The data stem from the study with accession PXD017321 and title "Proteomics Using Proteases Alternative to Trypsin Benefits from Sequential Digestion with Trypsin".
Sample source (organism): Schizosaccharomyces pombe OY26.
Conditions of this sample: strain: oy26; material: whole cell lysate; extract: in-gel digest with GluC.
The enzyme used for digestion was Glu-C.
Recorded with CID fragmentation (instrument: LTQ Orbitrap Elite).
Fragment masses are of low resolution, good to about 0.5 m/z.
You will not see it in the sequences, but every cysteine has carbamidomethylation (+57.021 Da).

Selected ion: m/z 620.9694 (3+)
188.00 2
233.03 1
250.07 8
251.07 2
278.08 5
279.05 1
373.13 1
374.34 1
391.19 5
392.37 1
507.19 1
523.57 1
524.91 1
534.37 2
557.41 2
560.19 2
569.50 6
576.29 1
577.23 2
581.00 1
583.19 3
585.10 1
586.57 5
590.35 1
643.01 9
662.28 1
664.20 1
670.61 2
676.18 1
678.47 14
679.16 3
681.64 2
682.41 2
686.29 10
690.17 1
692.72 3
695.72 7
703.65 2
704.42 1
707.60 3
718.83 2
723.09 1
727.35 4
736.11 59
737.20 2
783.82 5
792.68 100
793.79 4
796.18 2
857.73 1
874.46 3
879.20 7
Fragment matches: y9^2+ 569.50 | y10^2+ +F 643.01 | y11^2+ +A 678.47 | y12^2+ +D 736.11 | y13^2+ +L 792.68 | y14^3+ +Y 583.19 | b2 +NY 278.08 | b3 +L 391.19 | b12-H2O^2+ 718.83 | a2 250.07 | b3 iso1 392.37
Suggested sequence: NYLDAFNQVNFKKME [99%]
PTMs: none
Formula: C84H125N21O25S
Intensity explained: 68%
Backbone bonds with an ion: 6 of 14
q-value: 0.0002
Taxon: Schizosaccharomyces pombe
Measured neutral mass: 1859.886 Da